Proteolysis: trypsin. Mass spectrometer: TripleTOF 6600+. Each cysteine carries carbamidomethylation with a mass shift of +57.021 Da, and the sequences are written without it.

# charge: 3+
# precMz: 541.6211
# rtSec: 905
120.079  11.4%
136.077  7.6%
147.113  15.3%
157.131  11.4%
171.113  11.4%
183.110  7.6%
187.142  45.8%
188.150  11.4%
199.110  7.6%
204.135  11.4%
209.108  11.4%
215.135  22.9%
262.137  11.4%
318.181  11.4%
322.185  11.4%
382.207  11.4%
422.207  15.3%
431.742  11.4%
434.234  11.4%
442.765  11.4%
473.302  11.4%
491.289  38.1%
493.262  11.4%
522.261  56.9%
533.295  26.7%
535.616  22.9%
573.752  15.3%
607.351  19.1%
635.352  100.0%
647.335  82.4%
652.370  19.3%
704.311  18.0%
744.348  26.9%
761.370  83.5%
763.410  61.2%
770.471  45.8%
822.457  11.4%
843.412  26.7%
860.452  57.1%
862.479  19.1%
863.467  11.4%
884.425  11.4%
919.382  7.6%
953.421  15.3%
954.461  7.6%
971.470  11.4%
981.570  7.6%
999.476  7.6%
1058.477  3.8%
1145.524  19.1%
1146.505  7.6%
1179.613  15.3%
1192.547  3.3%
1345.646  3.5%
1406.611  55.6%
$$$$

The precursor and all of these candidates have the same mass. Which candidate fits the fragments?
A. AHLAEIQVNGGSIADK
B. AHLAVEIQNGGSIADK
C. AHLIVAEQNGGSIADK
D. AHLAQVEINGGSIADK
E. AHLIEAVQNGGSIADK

Answer: A, AHLAEIQVNGGSIADK.

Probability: 99%
Identified fragments:
147.113,y1
262.137,y2
533.295,y5
647.335,y7
761.370,y8
860.452,y9
322.185,b3
522.261,b5
635.352,b6
318.181,b6²⁺
763.410,b7
382.207,b7²⁺
862.479,b8
431.742,b8²⁺
744.348,y8-NH3
843.412,y9-NH3
422.207,y9-NH3²⁺
971.470,y10-NH3
535.616,precursor-H2O³⁺